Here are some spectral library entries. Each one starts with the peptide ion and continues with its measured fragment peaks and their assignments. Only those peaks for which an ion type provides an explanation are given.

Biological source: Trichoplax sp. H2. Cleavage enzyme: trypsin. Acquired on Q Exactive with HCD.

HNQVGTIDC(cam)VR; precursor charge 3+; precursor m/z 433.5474
(72.081,499) imm. V,
(74.061,162) imm. T,
(84.045,171) imm. Q-NH3,
(86.097,999) imm. L/I,
(101.071,83) imm. Q,
(110.071,306) imm. H,
(131.081,145) GT-CO internal,
(159.076,100) GT internal,
(175.119,205) y1+,
(217.610,54) y3++,
(252.109,92) b2+,
(274.188,53) y2+,
(362.155,102) b3-H2O+,
(380.166,148) b3+,
(549.245,181) y4+
Conf.: confident

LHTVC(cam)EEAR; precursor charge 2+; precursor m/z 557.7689
(84.044,52) imm. E-H2O,
(86.097,638) imm. L/I,
(110.072,794) imm. H,
(158.092,173) y1-NH3+,
(175.119,205) y1+,
(223.156,200) a2+,
(239.113,78) HT internal,
(246.155,251) y2+,
(251.150,999) b2+,
(375.194,56) y3+,
(492.224,67) y8-H2O++,
(501.220,57) y8++,
(548.763,64) prec-H2O++,
(664.271,81) y5+,
(763.336,212) y6+,
(846.365,50) y7-H2O+,
(864.387,599) y7+
Conf.: confident

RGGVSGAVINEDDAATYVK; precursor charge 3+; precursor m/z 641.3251
(136.076,331) imm. Y,
(147.113,508) y1+,
(216.097,188) SGA internal,
(228.134,563) GAV internal,
(510.287,193) y4+,
(514.271,85) b6+,
(557.313,162) a7+,
(585.310,644) b7+,
(656.384,264) a8+,
(684.378,999) b8+,
(767.391,137) y7+,
(882.419,194) y8+,
(1011.462,81) y9+,
(1125.501,229) y10+
Conf.: confident